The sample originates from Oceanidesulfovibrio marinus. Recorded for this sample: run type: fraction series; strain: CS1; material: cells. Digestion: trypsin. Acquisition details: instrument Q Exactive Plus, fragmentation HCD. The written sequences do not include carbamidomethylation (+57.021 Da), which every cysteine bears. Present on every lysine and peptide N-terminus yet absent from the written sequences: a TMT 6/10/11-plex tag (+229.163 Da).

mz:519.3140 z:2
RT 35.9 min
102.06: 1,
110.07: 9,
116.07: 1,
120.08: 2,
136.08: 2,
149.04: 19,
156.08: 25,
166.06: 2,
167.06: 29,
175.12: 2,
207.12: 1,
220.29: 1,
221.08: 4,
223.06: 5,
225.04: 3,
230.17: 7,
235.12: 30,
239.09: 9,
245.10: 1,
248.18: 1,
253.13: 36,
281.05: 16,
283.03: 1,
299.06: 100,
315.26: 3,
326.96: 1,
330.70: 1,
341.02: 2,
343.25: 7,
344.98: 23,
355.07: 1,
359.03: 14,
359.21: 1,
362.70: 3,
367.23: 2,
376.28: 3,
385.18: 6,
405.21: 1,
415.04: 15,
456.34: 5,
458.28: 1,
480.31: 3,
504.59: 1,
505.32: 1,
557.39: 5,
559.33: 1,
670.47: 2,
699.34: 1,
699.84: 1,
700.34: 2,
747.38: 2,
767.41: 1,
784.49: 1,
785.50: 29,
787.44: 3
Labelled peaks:
mz,ion
156.08,y1
253.13,y2
343.25,b1
456.34,b2
557.39,b3
670.47,b4
785.50,b5
235.12,y2-H2O
315.26,a1
110.07,imm H
230.17,cleaved tag
Best hit: IITIDPH
Match confidence: 98%
Modifications: only the fixed ones; Chemical formula: C45[13C]4H81N10[15N]O13; Theoretical neutral mass: 1036.6120 Da; Mass error: +1.4 ppm; Matched intensity: 35%; Bonds covered: 6 of 6; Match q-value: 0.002; Neutral mass: 1036.613 Da; Cleavage: one end was not made by the enzyme